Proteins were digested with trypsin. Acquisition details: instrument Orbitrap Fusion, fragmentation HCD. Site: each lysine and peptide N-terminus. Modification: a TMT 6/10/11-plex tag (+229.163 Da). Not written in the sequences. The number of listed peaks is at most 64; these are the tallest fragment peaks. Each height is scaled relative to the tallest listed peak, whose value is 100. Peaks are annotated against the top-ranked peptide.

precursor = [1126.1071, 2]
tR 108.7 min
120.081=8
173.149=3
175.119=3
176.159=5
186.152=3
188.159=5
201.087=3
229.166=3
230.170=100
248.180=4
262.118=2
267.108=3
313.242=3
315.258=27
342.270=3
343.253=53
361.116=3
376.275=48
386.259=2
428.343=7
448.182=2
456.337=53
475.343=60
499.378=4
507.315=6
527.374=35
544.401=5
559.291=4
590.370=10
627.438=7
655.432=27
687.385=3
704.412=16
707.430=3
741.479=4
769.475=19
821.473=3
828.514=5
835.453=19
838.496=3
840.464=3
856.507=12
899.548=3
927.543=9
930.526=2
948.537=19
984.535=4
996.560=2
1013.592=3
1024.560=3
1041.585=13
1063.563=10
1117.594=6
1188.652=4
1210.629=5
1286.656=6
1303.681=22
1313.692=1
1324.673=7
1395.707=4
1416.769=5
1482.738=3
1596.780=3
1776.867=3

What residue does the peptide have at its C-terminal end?
That is lysine (K).

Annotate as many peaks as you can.
120.081 Imm-F
230.170 whole tag
262.118 internal-NF
315.258 a1
343.253 b1
361.116 internal-MND
376.275 y1
428.343 a2
448.182 internal-ANFD
456.337 b2
475.343 y2
499.378 a3
527.374 b3
590.370 y3
627.438 a4
655.432 b4
687.385 y4-NH3
704.412 y4
741.479 a5
769.475 b5
828.514 a6
835.453 y5
838.496 b6-H2O
856.507 b6
899.548 a7
927.543 b7
930.526 y6-H2O
948.537 y6
1013.592 a8
1024.560 b8-NH3
1041.585 b8
1063.563 y7
1117.594 parent-NH3(2+)
1188.652 b9
1210.629 y8
1286.656 b10-NH3
1303.681 b10
1324.673 y9
1395.707 y10
1416.769 b11
1482.738 y11
1596.780 y12
1776.867 b14

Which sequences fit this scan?
LLAQNSANFDIMNDVK (prob. 0.99)

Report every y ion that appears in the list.
y1, y2, y3, y4, y5, y6, y7, y8, y9, y10, y11 and y12.

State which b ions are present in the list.
b1, b2, b3, b4, b5, b6, b7, b8, b9, b10, b11 and b14.

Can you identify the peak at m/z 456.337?
You are looking at b2 at m/z 456.337, which corresponds to the first 2 residues (LL), charge 1+.